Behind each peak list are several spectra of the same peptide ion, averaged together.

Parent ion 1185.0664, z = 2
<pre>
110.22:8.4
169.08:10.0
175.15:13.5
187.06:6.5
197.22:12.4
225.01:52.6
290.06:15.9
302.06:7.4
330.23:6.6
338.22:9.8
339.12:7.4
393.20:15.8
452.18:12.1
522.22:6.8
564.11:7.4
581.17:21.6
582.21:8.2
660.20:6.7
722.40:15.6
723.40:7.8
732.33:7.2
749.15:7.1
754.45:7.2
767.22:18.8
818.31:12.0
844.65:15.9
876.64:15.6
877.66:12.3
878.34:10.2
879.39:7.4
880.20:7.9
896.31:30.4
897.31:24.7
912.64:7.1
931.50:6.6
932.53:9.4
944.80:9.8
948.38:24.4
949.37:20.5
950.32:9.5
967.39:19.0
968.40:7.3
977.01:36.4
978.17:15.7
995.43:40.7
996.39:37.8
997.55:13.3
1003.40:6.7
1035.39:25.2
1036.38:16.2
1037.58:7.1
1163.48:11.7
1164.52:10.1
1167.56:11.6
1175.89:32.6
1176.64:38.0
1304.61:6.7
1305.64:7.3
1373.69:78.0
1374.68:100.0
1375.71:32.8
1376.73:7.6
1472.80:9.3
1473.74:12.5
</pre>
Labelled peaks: 1374.68 [y12], 225.01 [b2], 995.43 [b9], 1375.71 [y12 isotope], 1175.89 [p-H2O++], 896.31 [b8], 1035.39 [y9], 948.38 [y8], 581.17 [b5], 967.39 [a9], 767.22 [b7], 1036.38 [y9 isotope], 393.20 [y3], 722.40 [y6], 175.15 [y1], 1473.74 [y13], 452.18 [b4], 878.34 [b8-H2O], 1164.52 [y10], 338.22 [b3], 582.21 [b5 isotope], 723.40 [y6 isotope], 564.11 [b5-NH3], 749.15 [b7-H2O], 522.22 [y4], 931.50 [y8-NH3]
Top hit: HSLNEGEEVPLQ[Deamidated]SPESLEAFR
Reliability: 0.99
Other contenders: n/a
Elemental formula: C102H157N27O38
Calculated mass: 2368.1183 Da
Intensity explained: 51%
Bonds covered: 14 of 20
Order not shown by the fragments: H1-S2, G6-E7, P10-L11, P14-E15, S16-L17, A19-F20

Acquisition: The sample originates from Zea mays. Fragmented using HCD. MS2 resolution: low (0.5 m/z tolerance).